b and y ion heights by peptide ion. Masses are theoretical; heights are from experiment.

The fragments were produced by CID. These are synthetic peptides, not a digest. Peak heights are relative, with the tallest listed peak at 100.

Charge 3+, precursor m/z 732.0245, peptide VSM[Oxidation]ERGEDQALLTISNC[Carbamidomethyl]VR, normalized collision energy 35
274.187	2	y2+
310.147	1	b5++
334.143	1	b3+
374.692	1	y6++
403.179	2	b7++
425.216	2	y7++
434.218	8	y3+
460.693	1	b8++
481.758	4	y8++
524.722	2	b9++
548.261	47	y4+
560.240	12	b10++
616.782	35	b11++
619.287	5	b5+
635.293	100	y5+
637.848	4	y11++
673.324	64	b12++
676.308	6	b6+
723.848	31	b13++
748.377	35	y6+
759.883	2	y13++
780.390	23	b14++
788.393	1	y14++
805.351	6	b7+
823.906	24	b15++
849.425	52	y7+
866.444	1	y15++
880.928	10	b16++
920.378	4	b8+
930.965	1	y16++
962.509	18	y8+
1004.483	1	y17++
1047.999	1	y18++
1048.436	2	b9+
1075.593	2	y9+
1119.474	5	b10+
1146.630	1	y10+
1232.558	7	b11+
1274.688	1	y11+
1345.642	5	b12+
1446.689	1	b13+

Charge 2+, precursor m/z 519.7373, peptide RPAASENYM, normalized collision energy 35
150.058	3	y1+
242.137	1	b5++
254.161	3	b2+
313.122	17	y2+
325.198	1	b3+
363.680	7	b7++
396.235	7	b4+
427.165	3	y3+
445.212	100	b8++
483.267	3	b5+
556.207	1	y4+
612.310	7	b6+
643.239	3	y5+
714.276	1	y6+
726.353	35	b7+
785.313	1	y7+
882.366	1	y8+
889.416	36	b8+

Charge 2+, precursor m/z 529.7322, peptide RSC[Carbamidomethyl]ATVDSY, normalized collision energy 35
182.081	46	y1+
244.140	3	b2+
269.113	53	y2+
338.166	1	b6++
384.140	52	y3+
395.679	4	b7++
404.171	6	b3+
439.195	71	b8++
475.208	21	b4+
483.209	17	y4+
576.256	42	b5+
584.256	11	y5+
655.293	3	y6+
675.324	99	b6+
790.351	66	b7+
815.324	3	y7+
877.383	100	b8+

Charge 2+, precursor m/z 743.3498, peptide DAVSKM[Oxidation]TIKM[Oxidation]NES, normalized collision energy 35
235.092	1	y2+
286.140	17	b3+
349.135	7	y3+
369.179	1	y6++
373.172	22	b4+
375.179	1	b7++
431.721	1	b8++
493.220	1	y8++
495.768	2	b9++
496.171	20	y4+
501.267	14	b5+
557.268	17	y9++
569.286	19	b10++
600.784	54	y10++
624.266	98	y5+
626.307	24	b11++
648.302	20	b6+
650.318	56	y11++
685.836	76	y12++
690.828	99	b12++
737.350	3	y6+
749.350	6	b7+
838.398	23	y7+
862.434	100	b8+
985.433	43	y8+
990.529	45	b9+
1113.528	10	y9+
1137.564	13	b10+
1200.560	22	y10+
1251.607	3	b11+
1299.628	1	y11+
1380.650	1	b12+

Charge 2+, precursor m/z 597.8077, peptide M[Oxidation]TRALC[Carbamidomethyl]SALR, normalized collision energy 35
175.119	3	y1+
249.090	2	b2+
288.203	1	y2+
295.160	1	b5++
359.240	2	y3+
360.197	1	y6++
375.175	1	b6++
395.716	2	y7++
405.191	2	b3+
418.691	15	b7++
446.272	3	y4+
454.210	3	b8++
473.766	2	y8++
476.229	3	b4+
524.290	3	y9++
589.313	100	b5+
606.303	4	y5+
719.387	4	y6+
749.343	2	b6+
790.424	8	y7+
836.375	2	b7+
907.412	5	b8+
946.525	4	y8+
1020.497	10	b9+
1047.573	4	y9+

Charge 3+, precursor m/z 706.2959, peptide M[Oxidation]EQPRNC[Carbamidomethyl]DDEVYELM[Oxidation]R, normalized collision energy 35
218.123	1	y3++
277.085	6	b2+
322.154	4	y2+
364.176	6	y5++
386.674	1	b6++
405.144	17	b3+
435.238	12	y3+
466.689	1	b7++
478.231	2	y7++
502.197	1	b4+
524.203	6	b8++
564.281	29	y4+
581.716	18	b9++
593.258	2	y9++
646.238	59	b10++
658.298	5	b5+
673.274	9	y10++
695.772	60	b11++
727.344	100	y5+
730.295	1	y11++
772.341	2	b6+
777.303	19	b12++
808.346	3	y12++
826.413	27	y6+
841.825	15	b13++
856.872	86	y13++
898.367	6	b14++
920.901	31	y14++
932.371	1	b7+
955.455	8	y7+
971.884	9	b15++
985.423	5	y15++
1047.398	2	b8+
1070.482	6	y8+
1162.425	2	b9+
1185.509	2	y9+
1291.468	3	b10+
1345.540	1	y10+
1390.536	2	b11+
1553.599	1	b12+
1682.642	1	b13+

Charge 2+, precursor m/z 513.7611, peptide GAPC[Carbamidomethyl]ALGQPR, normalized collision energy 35
175.119	1	y1+
226.119	1	b3+
272.172	9	y2+
321.190	1	y6++
386.149	1	b4+
400.230	3	y3+
401.205	1	y7++
449.732	100	y8++
457.186	15	b5+
457.252	15	y4+
485.250	2	y9++
570.270	10	b6+
570.336	10	y5+
627.292	3	b7+
641.373	2	y6+
755.350	8	b8+
801.404	1	y7+
852.403	1	b9+
898.456	2	y8+
969.493	1	y9+

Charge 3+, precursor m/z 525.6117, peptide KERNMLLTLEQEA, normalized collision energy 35
207.627	1	b3++
219.098	3	y2+
258.145	3	b2+
330.168	2	b5++
347.156	2	y3+
386.710	1	b6++
414.246	1	b3+
443.252	3	b7++
476.199	1	y4+
493.776	4	b8++
528.289	1	b4+
550.318	13	b9++
589.283	1	y5+
614.840	40	b10++
659.329	1	b5+
659.345	1	y11++
678.869	46	b11++
690.330	2	y6+
743.390	100	b12++
772.413	1	b6+
803.415	1	y7+
885.497	1	b7+
986.545	1	b8+

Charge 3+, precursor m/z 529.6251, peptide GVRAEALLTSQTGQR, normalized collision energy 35
152.092	1	y2++
157.097	1	b2+
157.103	1	b3++
175.119	11	y1+
180.603	1	y3++
192.621	1	b4++
231.127	4	y4++
257.143	1	b5++
295.156	5	y5++
303.178	26	y2+
313.198	3	b3+
338.672	14	y6++
349.203	14	b7++
360.199	69	y3+
384.235	3	b4+
389.196	37	y7++
405.745	49	b8++
445.738	21	y8++
456.269	99	b9++
461.247	76	y4+
499.785	28	b10++
502.280	8	y9++
513.278	15	b5+
563.814	39	b11++
584.315	16	b6+
589.305	45	y5+
602.320	1	y11++
614.338	100	b12++
642.849	27	b13++
676.337	48	y6+
697.399	57	b7+
706.878	36	b14++
715.889	3	y13++
765.423	5	y14++
777.385	43	y7+
810.483	44	b8+
890.469	5	y8+
911.531	15	b9+
998.563	3	b10+
1126.621	1	b11+
1227.669	1	b12+

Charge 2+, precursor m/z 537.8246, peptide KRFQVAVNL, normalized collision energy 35
246.145	35	y2+
280.669	2	b4++
285.203	8	b2+
330.203	3	b5++
345.213	7	y3+
365.722	14	b6++
415.256	46	b7++
416.250	19	y4+
432.272	3	b3+
472.277	72	b8++
515.319	63	y5+
560.330	13	b4+
643.377	2	y6+
659.399	42	b5+
730.436	37	b6+
790.446	2	y7+
829.504	100	b7+
943.547	4	b8+
946.547	4	y8+